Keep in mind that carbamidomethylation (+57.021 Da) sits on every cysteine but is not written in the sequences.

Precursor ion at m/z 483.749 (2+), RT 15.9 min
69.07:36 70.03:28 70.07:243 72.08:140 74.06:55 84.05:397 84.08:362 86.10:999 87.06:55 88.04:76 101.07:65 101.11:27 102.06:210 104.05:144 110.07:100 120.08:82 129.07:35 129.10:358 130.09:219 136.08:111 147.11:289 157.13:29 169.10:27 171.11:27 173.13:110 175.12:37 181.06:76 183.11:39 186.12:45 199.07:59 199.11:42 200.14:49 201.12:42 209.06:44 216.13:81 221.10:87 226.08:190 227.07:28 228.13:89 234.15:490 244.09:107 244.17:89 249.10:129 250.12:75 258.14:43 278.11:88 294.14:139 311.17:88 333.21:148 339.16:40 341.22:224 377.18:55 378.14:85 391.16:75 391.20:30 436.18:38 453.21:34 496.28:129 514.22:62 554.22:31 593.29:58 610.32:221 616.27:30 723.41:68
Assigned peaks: y1 +K (147.11); y2 +S (234.15); y3 +V (333.21); y4 +Y (496.28); y5 +N (610.32); y6 +I (723.41); b2 +EN (244.09); y1-H2O (129.10); y1-NH3 (130.09); y2-H2O (216.13); y5-NH3 (593.29); b2-H2O (226.08); b2-NH3 (227.07); b3-H2O (339.16); b4-H2O (453.21); b5-H2O (616.27); a1 (102.06); int. NI-CO (200.14); int. NI (228.13); int. NY-CO (250.12); int. NY (278.11); int. NYV (377.18); int. INY (391.20); V immonium (72.08); E-H2O immonium (84.05); K-NH3 immonium (84.08); L/I immonium (86.10); N immonium (87.06); K immonium (101.11); Y immonium (136.08)
Proposed peptide: ENINYVSK
Probability correct: 99%
Elemental formula: C42H67N11O15
Calculated mass: 965.4818 Da
Share of listed intensity explained: 67%
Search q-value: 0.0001
Residues whose order the peaks leave open: E1-N2

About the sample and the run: Digested with trypsin. The fragments were produced by HCD.